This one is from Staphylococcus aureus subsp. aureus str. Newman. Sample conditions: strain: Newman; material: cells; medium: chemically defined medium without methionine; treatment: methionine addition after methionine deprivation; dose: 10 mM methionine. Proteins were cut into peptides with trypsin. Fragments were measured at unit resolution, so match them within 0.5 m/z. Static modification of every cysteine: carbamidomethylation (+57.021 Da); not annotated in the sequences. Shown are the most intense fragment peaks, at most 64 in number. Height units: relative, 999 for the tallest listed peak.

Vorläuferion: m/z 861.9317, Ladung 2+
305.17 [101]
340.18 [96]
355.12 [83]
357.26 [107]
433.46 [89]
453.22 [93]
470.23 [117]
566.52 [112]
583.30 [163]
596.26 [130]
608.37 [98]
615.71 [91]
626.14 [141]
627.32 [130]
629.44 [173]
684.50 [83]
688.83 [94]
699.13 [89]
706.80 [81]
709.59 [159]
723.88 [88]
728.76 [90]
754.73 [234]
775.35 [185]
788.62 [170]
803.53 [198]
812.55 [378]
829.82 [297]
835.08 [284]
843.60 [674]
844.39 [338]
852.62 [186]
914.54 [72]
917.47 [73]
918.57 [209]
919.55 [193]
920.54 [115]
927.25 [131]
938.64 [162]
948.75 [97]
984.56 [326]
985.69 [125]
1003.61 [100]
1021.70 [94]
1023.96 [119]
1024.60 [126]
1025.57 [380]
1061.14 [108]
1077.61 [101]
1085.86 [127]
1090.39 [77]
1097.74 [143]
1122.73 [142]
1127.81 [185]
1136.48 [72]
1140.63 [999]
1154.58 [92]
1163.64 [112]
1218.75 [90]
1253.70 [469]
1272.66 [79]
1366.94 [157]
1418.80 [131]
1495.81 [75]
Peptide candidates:
  INELLDSDNLYQSAK (99%)
Modified residues: none; Elemental formula: C74H119N19O28; Theoretical neutral mass: 1721.8472 Da; Error: +1.0 ppm; Intensity explained: 36%; Measured neutral mass: 1721.849 Da
Peak assignments:
305.17 y(3)+
340.18 b(3)-NH3+
357.26 b(3)+
433.46 y(4)+
453.22 b(4)-NH3+
470.23 b(4)+ or y(8)++
566.52 b(5)-NH3+
583.30 b(5)+
596.26 y(5)+
709.59 y(6)+
938.64 y(8)+
1025.57 y(9)+
1122.73 y(10)-H2O+
1127.81 b(10)+
1140.63 y(10)+
1253.70 y(11)+
1272.66 b(11)-H2O+
1366.94 y(12)+
1418.80 b(12)+
1495.81 y(13)+